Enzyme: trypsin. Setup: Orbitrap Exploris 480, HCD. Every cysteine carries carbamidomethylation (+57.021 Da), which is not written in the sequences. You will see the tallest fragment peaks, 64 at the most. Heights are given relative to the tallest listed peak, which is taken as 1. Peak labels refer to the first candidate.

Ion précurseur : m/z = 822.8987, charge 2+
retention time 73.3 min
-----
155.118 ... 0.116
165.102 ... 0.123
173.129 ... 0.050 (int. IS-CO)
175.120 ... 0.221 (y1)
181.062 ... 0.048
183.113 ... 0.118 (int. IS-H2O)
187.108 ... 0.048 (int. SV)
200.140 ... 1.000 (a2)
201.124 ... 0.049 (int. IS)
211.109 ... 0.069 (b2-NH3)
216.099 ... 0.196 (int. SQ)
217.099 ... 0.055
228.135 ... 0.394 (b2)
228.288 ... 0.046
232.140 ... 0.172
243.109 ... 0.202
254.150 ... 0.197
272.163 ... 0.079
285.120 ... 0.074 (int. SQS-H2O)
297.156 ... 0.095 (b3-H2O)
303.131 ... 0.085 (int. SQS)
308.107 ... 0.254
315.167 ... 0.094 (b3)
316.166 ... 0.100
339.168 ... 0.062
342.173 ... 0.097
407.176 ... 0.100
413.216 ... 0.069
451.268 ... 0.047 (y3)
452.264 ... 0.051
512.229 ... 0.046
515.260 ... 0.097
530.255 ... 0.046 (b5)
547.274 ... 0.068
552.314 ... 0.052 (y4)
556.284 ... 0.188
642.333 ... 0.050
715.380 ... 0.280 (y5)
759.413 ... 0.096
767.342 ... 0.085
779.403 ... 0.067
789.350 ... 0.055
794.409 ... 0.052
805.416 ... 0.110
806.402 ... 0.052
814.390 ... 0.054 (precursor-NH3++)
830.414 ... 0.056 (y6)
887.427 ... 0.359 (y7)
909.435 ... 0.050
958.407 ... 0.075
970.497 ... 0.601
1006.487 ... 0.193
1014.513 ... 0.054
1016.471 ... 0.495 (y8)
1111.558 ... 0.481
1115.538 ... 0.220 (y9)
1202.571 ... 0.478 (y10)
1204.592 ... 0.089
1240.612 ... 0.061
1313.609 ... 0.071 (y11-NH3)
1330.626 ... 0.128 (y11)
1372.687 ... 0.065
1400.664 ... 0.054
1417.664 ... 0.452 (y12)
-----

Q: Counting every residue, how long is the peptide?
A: 14 residues in total.

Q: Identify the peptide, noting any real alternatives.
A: NISQSVEGDYTYLR
P(correct): 0.99
Alternatives: nothing close

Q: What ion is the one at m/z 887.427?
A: m/z 887.427 is due to y7, that is, the last 7 residues (GDYTYLR), charge 1+.

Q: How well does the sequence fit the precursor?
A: m/z (calc) = 822.8968; error = +2.3 ppm.